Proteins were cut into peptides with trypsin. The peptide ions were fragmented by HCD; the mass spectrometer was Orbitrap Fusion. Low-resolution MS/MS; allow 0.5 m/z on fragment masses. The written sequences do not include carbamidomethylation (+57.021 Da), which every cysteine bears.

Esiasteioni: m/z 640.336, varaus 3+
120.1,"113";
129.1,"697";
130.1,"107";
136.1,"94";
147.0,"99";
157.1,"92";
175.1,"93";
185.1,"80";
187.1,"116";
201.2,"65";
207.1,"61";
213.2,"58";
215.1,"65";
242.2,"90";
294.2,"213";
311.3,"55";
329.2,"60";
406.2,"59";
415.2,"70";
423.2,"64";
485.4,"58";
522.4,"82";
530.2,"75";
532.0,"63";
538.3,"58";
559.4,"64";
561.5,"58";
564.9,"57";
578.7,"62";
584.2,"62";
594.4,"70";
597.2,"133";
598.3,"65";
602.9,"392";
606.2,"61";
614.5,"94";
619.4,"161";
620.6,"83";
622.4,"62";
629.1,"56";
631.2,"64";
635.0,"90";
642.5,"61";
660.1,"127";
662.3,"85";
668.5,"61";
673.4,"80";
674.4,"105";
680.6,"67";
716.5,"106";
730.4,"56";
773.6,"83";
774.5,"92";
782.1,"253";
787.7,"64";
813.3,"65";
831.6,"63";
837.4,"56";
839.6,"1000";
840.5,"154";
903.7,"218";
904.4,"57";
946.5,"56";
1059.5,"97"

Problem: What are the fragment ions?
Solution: y1 +K at 147.0 | y2 +F at 294.2 | y3 +E at 423.2 | y4 +V at 522.4 | y5 +P at 619.4 | y11 2+ at 660.1 | y12 2+ +L at 716.5 | y13 2+ +M at 782.1 | y14 2+ +D at 839.6 | y15 2+ +K at 903.7 | b2 +IK at 242.2 | b10 2+ at 594.4 | y1-H2O at 129.1 | y3-NH3 at 406.2 | a3 at 329.2 | immonium F at 120.1

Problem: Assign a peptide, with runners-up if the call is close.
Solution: IKDMLDRGEELPVEFK
Reliability: almost certain

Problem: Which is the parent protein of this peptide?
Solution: Fumarate hydratase class I (HKX05_15460, A0A7Y7QWC5, Sphingomonas sanguinis), residues 354 to 369; the same sequence is also encoded elsewhere (other genes: 4).

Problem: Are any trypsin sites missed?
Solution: 2 missed: after K2 and R7.